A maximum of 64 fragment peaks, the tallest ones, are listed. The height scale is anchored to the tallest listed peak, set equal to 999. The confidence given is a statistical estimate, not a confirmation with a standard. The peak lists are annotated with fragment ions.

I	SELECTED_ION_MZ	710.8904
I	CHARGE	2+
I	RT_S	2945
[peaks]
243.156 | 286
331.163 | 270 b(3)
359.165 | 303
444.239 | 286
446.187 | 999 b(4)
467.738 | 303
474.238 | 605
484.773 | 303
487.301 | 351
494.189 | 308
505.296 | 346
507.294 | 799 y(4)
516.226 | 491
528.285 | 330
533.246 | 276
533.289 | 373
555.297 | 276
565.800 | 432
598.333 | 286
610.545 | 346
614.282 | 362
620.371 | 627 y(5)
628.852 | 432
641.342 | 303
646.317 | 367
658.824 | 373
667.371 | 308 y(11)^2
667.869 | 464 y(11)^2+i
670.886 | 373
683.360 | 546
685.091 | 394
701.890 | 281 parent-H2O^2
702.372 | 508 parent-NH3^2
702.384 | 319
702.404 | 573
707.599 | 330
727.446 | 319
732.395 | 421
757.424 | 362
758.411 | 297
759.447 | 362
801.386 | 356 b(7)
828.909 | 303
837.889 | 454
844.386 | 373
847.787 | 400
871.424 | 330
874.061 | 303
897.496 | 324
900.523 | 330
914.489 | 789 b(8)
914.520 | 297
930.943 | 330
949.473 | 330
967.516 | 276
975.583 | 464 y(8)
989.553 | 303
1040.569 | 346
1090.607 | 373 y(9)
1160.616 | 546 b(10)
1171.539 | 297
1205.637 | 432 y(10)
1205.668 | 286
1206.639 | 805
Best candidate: SKDN[Deamidated]ELLLFVNK
Posterior probability: 0.99
Elemental formula: C64H105N15O21
Error: +3.7 ppm
Share of listed intensity explained: 28%
Bonds covered: 7 of 11
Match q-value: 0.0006
Neutral mass: 1419.766 Da
Residues the ladder does not order: E5-L7, F9-V10, N11-K12

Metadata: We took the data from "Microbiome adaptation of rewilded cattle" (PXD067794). Species: Bos taurus. Sample conditions: material: feces; setting: rewilded free-ranging herd, forest and coastal foraging; extract: microbial cell protein, in-gel tryptic digest. Enzyme used for proteolysis: trypsin. Tandem mass spectra were obtained on timsTOF Pro.